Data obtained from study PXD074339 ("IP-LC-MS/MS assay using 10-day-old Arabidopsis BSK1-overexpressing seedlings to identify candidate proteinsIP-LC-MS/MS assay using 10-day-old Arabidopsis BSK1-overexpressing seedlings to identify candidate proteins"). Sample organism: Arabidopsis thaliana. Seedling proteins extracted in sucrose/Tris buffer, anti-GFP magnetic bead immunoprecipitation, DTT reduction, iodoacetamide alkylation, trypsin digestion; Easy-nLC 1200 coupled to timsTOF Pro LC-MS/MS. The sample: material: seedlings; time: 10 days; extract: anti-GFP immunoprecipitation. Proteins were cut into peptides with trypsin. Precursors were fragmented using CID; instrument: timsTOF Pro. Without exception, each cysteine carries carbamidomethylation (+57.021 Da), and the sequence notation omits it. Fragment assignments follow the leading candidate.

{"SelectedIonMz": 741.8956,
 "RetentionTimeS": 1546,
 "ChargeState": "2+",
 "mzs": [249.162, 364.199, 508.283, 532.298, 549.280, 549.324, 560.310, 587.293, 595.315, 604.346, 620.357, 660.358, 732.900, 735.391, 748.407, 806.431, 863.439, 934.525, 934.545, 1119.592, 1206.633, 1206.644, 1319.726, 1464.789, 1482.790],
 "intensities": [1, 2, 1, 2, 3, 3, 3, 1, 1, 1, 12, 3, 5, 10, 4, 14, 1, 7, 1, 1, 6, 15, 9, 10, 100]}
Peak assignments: [(249.16, "a2"), (364.20, "b3"), (532.30, "y5-17"), (549.28, "b5"), (549.32, "y5"), (560.31, "y11^2+"), (595.32, "y12-17^2+"), (620.36, "y6"), (660.36, "y13^2+"), (732.90, "prec-18^2+"), (735.39, "y7"), (748.41, "b7"), (806.43, "y8"), (863.44, "b8"), (934.53, "y9"), (1119.59, "y11"), (1206.63, "y12"), (1319.73, "y13"), (1482.79, "prec")]
Candidate: YLSGQKADAAGFVR [90%]
Mods: none
Elemental formula: C66H103N19O20
Calculated monoisotopic mass: 1481.7627 Da
Error: +9.4 ppm
Explained intensity: 86%
Cleavages seen: 8 of 13
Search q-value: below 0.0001
Observed mass: 1481.777 Da